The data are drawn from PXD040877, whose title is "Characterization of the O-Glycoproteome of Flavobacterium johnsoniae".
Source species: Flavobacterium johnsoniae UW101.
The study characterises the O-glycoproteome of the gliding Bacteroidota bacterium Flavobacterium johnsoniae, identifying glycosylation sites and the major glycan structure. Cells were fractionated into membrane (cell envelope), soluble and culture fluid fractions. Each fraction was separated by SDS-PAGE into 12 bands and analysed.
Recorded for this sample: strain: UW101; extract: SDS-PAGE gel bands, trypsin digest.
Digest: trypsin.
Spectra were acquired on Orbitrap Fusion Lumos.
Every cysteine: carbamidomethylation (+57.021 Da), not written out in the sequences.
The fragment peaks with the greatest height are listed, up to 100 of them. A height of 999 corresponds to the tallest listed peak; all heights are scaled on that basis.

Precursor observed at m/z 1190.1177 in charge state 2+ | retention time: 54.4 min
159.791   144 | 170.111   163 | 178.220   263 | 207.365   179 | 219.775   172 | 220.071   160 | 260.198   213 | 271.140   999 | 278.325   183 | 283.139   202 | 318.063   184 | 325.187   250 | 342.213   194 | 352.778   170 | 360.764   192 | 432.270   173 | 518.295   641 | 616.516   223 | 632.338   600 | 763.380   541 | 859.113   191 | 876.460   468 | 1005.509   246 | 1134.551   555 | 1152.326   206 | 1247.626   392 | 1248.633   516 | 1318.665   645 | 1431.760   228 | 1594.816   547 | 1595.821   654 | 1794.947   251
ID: VGNVGSASIYLALEELMNSGNLK
Assignment confidence: firm
Could also be: none
PTMs: none
Calculated monoisotopic mass: 2378.2152 Da
Mass error: +2.4 ppm
Bonds covered: 13 of 22
Protein match: 3-oxoacyl-[acyl-carrier-protein] synthase III protein DarB (darB, A5FKX6)
Location: 330-352
Organism: Flavobacterium johnsoniae
Neutral mass: 2378.221 Da
Residues the ladder does not order: V1-N3, V4-A7, S8-I9, S19-N21, L22-K23
Fragment ions: 260.198 -> y2; 271.140 -> b3; 518.295 -> y5; 632.338 -> y6; 763.380 -> y7; 876.460 -> y8; 1005.509 -> y9; 1134.551 -> y10; 1247.626 -> y11; 1248.633 -> y11 M+1; 1318.665 -> y12; 1431.760 -> y13; 1594.816 -> y14; 1595.821 -> y14 M+1; 1794.947 -> y16